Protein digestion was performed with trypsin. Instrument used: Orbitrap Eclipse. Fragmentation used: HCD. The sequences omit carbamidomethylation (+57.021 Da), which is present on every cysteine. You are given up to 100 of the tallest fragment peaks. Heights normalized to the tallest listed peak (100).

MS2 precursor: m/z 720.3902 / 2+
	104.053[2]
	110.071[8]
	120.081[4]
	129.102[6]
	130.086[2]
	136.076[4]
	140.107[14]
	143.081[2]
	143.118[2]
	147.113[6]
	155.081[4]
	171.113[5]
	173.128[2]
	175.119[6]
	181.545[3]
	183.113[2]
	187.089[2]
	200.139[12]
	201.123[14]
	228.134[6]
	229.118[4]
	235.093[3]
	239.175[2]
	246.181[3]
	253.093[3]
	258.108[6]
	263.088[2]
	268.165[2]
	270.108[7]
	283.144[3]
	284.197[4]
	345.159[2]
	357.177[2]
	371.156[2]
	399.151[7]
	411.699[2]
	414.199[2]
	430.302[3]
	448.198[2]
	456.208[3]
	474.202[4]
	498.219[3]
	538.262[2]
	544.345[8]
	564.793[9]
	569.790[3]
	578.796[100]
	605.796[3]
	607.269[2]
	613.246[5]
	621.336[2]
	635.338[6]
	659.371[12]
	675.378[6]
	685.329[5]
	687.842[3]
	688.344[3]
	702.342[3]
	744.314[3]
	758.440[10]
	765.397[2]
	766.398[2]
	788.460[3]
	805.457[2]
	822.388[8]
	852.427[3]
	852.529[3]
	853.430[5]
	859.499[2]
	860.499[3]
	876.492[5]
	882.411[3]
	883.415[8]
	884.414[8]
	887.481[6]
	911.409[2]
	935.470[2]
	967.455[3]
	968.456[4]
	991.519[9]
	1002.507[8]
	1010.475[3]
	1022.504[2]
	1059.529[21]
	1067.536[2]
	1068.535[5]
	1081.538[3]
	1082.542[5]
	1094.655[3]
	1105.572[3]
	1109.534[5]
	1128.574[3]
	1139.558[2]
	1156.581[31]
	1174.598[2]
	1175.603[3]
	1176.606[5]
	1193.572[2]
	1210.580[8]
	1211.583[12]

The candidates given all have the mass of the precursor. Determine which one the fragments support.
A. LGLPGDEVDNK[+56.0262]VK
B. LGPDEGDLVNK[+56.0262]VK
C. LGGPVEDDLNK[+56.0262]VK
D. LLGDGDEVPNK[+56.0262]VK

LGLPGDEVDNK[+56.0262]VK, option A.

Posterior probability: 0.90
Fragment assignments: 578.796 is y10²⁺, 1156.581 is y10, 1059.529 is y9, 201.123 is int(EV-CO), 659.371 is y5, 758.440 is y6, 544.345 is y4, 1002.507 is y8, 270.108 is int(PGD), 399.151 is int(PGDE), 147.113 is y1, 635.338 is y11²⁺, 129.102 is y1-H2O, 887.481 is y7, 613.246 is int(PGDEVD), 171.113 is b2, 155.081 is int(PG), 229.118 is int(EV), 284.197 is b3, 498.219 is int(PGDEV), 1010.475 is b10, 569.790 is y10-H2O²⁺, 430.302 is y3, 246.181 is y2, 130.086 is y1-NH3, 414.199 is int(DNK[+56.0262]), 1139.558 is y10-NH3, 143.118 is a2, 268.165 is int(GLP)